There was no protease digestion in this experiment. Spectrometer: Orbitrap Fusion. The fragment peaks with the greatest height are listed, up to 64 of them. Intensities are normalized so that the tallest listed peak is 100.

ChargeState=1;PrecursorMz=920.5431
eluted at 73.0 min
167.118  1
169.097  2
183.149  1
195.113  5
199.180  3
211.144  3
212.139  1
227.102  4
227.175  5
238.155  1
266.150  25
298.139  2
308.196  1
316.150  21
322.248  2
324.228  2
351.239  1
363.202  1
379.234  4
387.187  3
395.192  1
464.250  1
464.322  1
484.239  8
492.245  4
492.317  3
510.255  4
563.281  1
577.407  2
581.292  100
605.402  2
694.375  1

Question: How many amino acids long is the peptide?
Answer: 9 residues long.

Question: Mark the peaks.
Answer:
- y6, 581.292
- internal PPA, 266.150
- y3, 316.150
- y5, 484.239
- internal PP, 195.113
- b2, 227.175
- internal PPAPE, 492.245
- internal LPPA, 379.234
- internal PE, 227.102
- y4, 387.187
- internal LP, 211.144
- a2, 199.180
- internal LLP, 324.228
- a6, 577.407
- b6, 605.402
- y3-H2O, 298.139
- internal PA, 169.097
- internal LP-CO, 183.149
- y7, 694.375
- y6-H2O, 563.281
- internal PP-CO, 167.118
- internal LPP, 308.196
- internal PPAP, 363.202
- internal PAPE, 395.192

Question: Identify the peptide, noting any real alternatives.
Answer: LLLPPAPEA
Probability: 0.99